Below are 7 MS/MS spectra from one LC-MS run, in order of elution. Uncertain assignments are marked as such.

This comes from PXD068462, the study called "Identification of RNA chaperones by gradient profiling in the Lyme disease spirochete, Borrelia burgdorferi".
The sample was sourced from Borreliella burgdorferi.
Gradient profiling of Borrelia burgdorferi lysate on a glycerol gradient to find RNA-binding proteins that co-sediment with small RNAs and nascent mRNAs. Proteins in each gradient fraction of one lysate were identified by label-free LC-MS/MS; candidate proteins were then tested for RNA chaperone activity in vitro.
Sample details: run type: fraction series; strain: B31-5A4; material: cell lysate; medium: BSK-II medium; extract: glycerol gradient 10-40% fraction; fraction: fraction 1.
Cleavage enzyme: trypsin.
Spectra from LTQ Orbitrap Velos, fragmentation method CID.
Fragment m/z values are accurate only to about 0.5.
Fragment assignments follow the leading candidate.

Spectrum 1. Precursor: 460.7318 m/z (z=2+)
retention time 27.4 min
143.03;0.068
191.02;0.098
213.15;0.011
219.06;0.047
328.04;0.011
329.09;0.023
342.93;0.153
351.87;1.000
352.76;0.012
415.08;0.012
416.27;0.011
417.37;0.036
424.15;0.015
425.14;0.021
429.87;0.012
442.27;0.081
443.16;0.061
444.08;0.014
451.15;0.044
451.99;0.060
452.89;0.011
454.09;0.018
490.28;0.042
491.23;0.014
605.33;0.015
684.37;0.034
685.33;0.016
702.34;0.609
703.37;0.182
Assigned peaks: {"a2": 191.02, "b2": 219.06, "y6-H2O 2+": 342.93, "y6 2+": 351.87, "y7 2+": 417.37, "y4": 490.28, "y4 isotope": 491.23, "y6-H2O": 684.37, "y6": 702.34, "y6 isotope": 703.37}
ID: SMPDKNTK
Confidence in the match: 0.75
Close rivals: something unlisted - 0.25

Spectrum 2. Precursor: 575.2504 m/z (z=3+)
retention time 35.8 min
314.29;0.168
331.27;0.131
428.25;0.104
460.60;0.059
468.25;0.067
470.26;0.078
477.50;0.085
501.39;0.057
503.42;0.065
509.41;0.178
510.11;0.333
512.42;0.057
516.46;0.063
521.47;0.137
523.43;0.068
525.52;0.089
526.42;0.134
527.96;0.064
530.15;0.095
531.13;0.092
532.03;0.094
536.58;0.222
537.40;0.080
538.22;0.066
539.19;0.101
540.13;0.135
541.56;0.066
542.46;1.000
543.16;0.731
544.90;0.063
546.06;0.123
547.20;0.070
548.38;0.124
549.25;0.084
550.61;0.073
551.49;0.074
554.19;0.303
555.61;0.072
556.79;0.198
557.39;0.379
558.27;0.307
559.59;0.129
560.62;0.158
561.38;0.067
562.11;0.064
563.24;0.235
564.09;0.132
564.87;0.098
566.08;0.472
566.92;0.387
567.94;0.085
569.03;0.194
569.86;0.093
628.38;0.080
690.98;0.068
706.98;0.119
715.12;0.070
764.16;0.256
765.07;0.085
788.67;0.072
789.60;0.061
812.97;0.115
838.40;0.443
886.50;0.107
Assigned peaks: no ion series assigned
ID: none found

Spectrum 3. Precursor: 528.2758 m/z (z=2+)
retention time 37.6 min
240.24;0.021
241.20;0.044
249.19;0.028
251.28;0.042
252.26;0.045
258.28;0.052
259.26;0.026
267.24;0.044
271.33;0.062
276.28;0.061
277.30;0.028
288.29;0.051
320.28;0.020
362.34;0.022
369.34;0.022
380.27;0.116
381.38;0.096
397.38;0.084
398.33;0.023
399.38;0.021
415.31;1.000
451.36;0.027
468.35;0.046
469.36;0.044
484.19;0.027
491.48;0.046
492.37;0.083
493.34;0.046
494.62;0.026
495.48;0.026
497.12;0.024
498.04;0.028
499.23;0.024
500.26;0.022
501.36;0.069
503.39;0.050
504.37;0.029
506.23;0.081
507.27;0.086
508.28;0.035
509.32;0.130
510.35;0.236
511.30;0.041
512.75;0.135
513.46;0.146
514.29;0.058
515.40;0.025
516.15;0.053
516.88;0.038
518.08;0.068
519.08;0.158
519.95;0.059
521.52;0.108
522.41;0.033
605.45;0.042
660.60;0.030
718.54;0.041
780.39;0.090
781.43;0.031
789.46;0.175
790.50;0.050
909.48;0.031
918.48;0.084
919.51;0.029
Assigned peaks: {"b2-H2O": 249.19, "b2": 267.24, "y2": 276.28, "precursor-H2O 2+": 519.08, "b7": 780.39, "b7 isotope": 781.43, "y7": 789.46, "y7 isotope": 790.50, "b8": 909.48, "y8": 918.48, "y8 isotope": 919.51}
ID: HEAISIEEK
Confidence in the match: 0.85
Close rivals: something unlisted - 0.15

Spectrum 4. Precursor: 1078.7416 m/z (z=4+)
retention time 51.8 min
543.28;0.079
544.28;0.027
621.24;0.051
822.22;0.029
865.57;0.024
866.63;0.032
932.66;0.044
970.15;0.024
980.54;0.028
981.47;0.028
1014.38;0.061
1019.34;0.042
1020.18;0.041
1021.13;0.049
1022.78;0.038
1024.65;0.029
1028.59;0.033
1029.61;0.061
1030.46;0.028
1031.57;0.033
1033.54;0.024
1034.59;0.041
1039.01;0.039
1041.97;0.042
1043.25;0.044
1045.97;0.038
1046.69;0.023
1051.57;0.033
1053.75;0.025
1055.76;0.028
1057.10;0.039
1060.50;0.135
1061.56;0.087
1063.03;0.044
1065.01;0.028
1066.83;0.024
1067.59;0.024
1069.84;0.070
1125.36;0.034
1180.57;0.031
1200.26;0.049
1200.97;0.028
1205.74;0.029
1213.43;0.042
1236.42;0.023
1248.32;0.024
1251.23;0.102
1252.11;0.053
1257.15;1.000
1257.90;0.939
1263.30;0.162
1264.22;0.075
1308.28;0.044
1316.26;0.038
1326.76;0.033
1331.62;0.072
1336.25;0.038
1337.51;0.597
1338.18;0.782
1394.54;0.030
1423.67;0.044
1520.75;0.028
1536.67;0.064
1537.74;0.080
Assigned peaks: no ion series assigned
ID: no reliable match

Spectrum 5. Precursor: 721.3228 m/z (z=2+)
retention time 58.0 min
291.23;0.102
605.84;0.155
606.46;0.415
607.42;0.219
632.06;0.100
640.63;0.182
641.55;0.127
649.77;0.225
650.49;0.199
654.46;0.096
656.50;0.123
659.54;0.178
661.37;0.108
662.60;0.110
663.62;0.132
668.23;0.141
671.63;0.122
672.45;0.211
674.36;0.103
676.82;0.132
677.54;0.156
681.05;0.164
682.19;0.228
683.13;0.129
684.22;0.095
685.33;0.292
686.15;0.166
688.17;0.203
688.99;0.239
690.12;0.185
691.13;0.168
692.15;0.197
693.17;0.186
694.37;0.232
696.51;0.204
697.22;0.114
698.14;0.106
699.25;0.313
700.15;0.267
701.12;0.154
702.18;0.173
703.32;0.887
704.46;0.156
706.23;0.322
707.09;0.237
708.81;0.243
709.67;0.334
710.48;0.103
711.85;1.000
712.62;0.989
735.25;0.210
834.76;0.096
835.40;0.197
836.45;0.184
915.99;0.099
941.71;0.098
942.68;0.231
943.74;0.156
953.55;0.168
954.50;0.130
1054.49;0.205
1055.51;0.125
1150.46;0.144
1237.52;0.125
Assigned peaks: no ion series assigned
ID: unidentified

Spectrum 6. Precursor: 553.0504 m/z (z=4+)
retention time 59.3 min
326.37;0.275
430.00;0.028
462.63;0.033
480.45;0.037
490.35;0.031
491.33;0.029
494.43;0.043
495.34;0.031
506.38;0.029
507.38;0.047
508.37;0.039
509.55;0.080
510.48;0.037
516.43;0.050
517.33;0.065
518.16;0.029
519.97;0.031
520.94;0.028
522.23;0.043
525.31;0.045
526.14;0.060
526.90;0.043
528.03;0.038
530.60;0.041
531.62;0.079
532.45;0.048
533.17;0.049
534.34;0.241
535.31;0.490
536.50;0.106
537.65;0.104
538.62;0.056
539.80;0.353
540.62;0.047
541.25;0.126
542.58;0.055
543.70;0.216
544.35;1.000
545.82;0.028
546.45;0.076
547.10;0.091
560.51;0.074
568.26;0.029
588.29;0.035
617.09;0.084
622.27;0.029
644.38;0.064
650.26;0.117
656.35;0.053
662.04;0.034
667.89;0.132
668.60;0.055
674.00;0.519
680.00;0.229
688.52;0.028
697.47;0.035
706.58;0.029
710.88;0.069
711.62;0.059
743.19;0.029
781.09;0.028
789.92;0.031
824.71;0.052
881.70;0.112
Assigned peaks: {"b5": 544.35, "y11 2+": 617.09, "y12 2+": 667.89, "y19 3+": 680.00, "y17-H2O 2+": 881.70}
ID: TAAWNSGTSTLTITVNSKKTK
Confidence in the match: 0.85
Close rivals: something unlisted - 0.15

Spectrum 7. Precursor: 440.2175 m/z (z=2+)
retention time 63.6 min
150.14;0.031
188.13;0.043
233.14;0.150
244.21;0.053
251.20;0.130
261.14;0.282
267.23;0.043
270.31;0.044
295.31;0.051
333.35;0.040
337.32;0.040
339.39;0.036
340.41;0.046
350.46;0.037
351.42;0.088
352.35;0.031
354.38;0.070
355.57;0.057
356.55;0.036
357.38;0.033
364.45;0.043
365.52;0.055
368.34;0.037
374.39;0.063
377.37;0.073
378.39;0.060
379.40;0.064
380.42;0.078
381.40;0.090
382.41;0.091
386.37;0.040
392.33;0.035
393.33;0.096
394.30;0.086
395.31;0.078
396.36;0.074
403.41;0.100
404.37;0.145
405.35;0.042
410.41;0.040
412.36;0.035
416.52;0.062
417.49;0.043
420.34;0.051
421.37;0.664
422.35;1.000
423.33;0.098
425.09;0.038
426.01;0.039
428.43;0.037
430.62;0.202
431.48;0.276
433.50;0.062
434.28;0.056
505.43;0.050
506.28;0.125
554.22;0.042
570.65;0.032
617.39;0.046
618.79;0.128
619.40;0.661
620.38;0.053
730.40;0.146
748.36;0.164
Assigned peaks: {"y1": 150.14, "a2": 233.14, "b2": 261.14, "precursor-H2O 2+": 431.48, "y4": 506.28, "b5": 617.39, "y5": 619.40, "y5 isotope": 620.38, "b6": 730.40, "y6": 748.36}
ID: MEIDKLM
Confidence in the match: 0.70
Close rivals: something unlisted - 0.30